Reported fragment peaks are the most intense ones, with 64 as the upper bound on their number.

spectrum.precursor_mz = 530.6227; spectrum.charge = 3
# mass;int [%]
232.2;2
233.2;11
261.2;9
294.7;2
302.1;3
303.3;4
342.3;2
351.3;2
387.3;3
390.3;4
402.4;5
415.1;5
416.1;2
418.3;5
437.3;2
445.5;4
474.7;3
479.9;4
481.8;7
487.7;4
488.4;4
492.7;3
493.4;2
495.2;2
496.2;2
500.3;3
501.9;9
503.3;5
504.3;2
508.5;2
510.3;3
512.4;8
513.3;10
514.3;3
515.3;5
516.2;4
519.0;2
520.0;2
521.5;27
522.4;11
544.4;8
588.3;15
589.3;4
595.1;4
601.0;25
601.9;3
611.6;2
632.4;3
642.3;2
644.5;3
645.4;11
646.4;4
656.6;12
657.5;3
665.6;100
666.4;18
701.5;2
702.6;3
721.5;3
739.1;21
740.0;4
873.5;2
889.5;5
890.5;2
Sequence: IFELEKELGEVQR, 99%
Molecular formula: C71H116N18O23 | Error: +0.1 ppm | Neutral mass: 1588.846 Da | Stretches of unproven order: K6-E7, G9-E10, Q12-R13
What each peak is: 233.2 -> a2 | 261.2 -> b2 | 303.3 -> y2 | 351.3 -> y6++ | 390.3 -> b3 | 402.4 -> y3 | 479.9 -> y8++ | 501.9 -> b8++ | 503.3 -> b4 | 504.3 -> b4 isotope | 513.3 -> y4-H2O | 521.5 -> b9-H2O++ | 544.4 -> y9++ | 588.3 -> y5 | 589.3 -> y5 isotope | 601.0 -> y10++ | 632.4 -> b5 | 644.5 -> b11++ | 656.6 -> y11-H2O++ | 665.6 -> y11++ | 701.5 -> y6 | 739.1 -> y12++ | 889.5 -> b7 | 890.5 -> b7 isotope

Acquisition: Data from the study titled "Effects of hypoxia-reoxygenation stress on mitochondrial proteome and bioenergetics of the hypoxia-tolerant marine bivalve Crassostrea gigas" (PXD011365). Taxonomy: Magallana gigas. Recorded for this sample: material: gill mitochondria; extract: phosphoprotein-enriched mitochondrial proteins. Digestion: trypsin. The fragment scans are low resolution (about ±0.5 m/z).